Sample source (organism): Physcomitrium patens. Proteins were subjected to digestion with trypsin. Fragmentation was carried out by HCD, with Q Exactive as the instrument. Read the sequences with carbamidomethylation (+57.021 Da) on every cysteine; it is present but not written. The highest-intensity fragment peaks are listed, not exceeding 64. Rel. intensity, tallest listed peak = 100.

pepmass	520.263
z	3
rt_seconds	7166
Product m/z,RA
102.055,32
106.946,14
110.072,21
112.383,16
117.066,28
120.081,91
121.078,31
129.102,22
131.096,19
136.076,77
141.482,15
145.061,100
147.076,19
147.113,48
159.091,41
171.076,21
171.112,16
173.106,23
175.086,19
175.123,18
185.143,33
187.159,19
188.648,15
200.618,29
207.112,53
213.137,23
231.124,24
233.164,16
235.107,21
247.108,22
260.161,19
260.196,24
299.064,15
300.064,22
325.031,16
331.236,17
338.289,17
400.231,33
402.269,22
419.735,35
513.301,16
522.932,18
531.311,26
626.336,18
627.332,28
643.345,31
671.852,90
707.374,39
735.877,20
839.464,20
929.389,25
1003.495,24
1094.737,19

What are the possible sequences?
{"AYLHAEEDVEAALK": "secure"}

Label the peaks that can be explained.
y1 at 147.113, y2 at 260.196, y3 at 331.236, y4 at 402.269, y5 at 531.311, y9 at 1003.495, b2 at 235.107, b8 at 929.389, y1-H2O at 129.102, y5-H2O at 513.301, a2 at 207.112, imm(E) at 102.055, imm(H) at 110.072, imm(Y) at 136.076